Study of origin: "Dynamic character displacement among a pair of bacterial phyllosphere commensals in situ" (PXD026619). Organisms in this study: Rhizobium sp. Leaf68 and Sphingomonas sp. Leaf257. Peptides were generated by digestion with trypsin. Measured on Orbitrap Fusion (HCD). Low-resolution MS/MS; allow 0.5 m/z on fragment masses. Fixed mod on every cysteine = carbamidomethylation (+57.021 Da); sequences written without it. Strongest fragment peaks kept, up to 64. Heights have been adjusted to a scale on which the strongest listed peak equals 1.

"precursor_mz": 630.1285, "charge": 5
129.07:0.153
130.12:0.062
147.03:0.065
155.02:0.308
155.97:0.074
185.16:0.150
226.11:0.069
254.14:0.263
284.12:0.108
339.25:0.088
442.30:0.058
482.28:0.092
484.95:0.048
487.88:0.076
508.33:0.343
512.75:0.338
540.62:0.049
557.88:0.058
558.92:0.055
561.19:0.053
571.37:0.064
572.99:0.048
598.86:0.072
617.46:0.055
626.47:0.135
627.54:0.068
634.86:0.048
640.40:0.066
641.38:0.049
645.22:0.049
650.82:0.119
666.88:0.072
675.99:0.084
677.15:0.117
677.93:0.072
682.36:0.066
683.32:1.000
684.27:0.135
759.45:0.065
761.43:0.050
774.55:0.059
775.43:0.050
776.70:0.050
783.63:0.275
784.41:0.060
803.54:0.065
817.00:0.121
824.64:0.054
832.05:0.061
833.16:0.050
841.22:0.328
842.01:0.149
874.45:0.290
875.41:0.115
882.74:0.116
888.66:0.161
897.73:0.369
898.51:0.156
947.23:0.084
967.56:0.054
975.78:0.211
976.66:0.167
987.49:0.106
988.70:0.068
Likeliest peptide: VIDCTGLDILPGVIDSQVHFREPGLMHK
Confidence in the match: 99%
Elemental formula: C139H224N38O41S2
Mass error: +0.3 ppm
Backbone bonds with an ion: 15 of 27
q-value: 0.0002
Order not fixed by the main ion series: V1-L7, S16-Q17, V18-H19, R21-E22, P23-M26
Fragment matches: y1-H2O = 129.07, y1 = 147.03, a2 = 185.16, y2 = 284.12, y9++ = 557.88, y17+++ = 650.82, y11++ = 675.99, y6 = 682.36, y18+++ = 683.32, b7 = 759.45, y13++ = 783.63, y14++ = 841.22, b8 = 874.45, b8 isotope = 875.41, y15-H2O++ = 888.66, y15++ = 897.73, y16++ = 947.23, y8 = 967.56, y17++ = 975.78, b9 = 987.49